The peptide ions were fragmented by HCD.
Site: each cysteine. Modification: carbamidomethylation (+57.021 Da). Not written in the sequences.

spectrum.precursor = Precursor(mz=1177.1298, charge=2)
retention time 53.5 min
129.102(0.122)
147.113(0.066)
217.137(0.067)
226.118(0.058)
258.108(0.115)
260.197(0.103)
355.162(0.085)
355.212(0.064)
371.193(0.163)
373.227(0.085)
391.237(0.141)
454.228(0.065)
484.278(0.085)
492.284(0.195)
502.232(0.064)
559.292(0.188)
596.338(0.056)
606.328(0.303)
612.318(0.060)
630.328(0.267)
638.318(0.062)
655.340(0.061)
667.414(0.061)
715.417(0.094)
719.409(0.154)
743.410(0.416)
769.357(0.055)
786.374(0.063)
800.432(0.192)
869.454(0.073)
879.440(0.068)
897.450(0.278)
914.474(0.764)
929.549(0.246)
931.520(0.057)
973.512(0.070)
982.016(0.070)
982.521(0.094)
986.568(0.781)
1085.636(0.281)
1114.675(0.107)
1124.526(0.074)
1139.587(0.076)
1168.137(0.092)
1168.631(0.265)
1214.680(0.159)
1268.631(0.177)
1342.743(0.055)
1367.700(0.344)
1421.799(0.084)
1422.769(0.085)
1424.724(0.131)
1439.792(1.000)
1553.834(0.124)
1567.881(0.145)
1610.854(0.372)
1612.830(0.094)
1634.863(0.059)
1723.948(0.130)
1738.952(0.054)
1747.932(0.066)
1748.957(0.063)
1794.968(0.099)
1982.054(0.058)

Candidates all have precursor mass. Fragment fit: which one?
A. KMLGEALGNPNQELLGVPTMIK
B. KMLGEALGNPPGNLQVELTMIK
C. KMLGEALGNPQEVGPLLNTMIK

(C)
Ion types: b and y; matched: 17 for A, 17 for B and 29 for C.

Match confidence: 0.99
Fragment ions: 1439.79 (y13), 986.57 (y9), 914.47 (b9), 743.41 (b7), 1610.85 (y15), 1367.70 (b13), 606.33 (y5), 1085.64 (y10), 897.45 (b9-NH3), 630.33 (b6), 929.55 (y8), 492.28 (y4), 800.43 (b8), 559.29 (b5), 1268.63 (b12), 371.19 (LGEA internal), 1214.68 (y11), 719.41 (y6), 391.24 (y3), 1424.72 (b14), 1723.95 (y16), 1553.83 (y14), 129.10 (y1-H2O), 258.11 (QE internal), 260.20 (y2), 1794.97 (y17), 982.52 (b19 2+ iso1), 715.42 (a7), 1168.14 (precursor-H2O 2+), 1422.77 (y13-NH3), 373.23 (b3), 355.16 (PQE internal), 1139.59 (b11), 973.51 (b19-NH3 2+), 982.02 (b19 2+), 1747.93 (b17), 147.11 (y1), 454.23 (PQEV internal), 355.21 (b3-H2O), 612.32 (b6-H2O), 1634.86 (b16), 226.12 (PQ internal), 1342.74 (y12)